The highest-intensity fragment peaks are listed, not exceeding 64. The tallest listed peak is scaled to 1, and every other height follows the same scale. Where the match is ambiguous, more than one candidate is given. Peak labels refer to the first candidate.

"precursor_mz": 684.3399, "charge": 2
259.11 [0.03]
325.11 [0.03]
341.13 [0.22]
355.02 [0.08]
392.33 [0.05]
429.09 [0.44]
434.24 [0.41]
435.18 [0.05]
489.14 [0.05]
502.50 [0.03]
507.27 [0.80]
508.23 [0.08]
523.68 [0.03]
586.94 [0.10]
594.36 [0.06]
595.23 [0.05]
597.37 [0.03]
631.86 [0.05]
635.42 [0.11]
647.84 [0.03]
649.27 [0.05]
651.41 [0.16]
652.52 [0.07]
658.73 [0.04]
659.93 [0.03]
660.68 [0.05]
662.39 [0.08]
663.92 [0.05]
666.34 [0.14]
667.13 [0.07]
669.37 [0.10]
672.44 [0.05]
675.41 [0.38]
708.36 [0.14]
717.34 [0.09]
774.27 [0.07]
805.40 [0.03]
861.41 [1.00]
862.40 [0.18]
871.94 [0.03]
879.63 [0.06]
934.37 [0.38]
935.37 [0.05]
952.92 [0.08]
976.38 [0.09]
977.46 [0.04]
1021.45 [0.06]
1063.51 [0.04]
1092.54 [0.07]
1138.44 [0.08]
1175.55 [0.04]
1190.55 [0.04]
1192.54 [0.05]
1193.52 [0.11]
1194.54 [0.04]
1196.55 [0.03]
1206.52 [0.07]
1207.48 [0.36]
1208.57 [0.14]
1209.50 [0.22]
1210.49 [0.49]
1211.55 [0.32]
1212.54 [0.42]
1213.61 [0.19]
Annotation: y(9) 861.41 | b(2) 507.27 | y(4) 434.24 | parent-H2O++ 675.41 | b(7) 934.37 | y(9) isotope 862.40 | b(4) 651.41 | b(5) 708.36 | b(10) 1193.52 | y(7) 717.34 | y(10) 976.38 | b(2) isotope 508.23 | b(4) isotope 652.52 | b(9) 1092.54 | b(3) 594.36 | b(8) 1021.45 | y(4) isotope 435.18 | b(7) isotope 935.37 | b(1) 392.33 | b(10) isotope 1194.54 | y(10) isotope 977.46 | b(10)-H2O 1175.55 | y(2)-NH3 259.11 | b(6) 805.40
Likeliest peptide: [TMTpro]-SDSGGPESATR
Match probability: 0.99
Molecular formula: C48[13C]7H91N15[15N]2O23
Monoisotopic mass: 1366.6649 Da
Explained intensity: 49%
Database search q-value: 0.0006
Protein match: Sal-like protein 1 (SALL1, Q9NSC2)
Position in protein: 593-603
Species: Homo sapiens
Neutral mass: 1366.665 Da
Stretches of unproven order: none

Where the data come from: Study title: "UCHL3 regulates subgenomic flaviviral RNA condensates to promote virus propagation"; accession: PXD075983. The sample derives from Homo sapiens. Sample conditions: strain: HEK293; material: streptavidin pulldown of cell lysate; extract: biotinylated proteins (BASU proximity labelling, streptavidin enrichment); mixed conditions: ZIKV sfRNA-BoxB or control RNA motif, Zika virus or mock infection. Peptides were generated by digestion with trypsin. The measurements used Q Exactive HF as the mass spectrometer and CID for fragmentation. The fragment scans are low resolution (about ±0.5 m/z).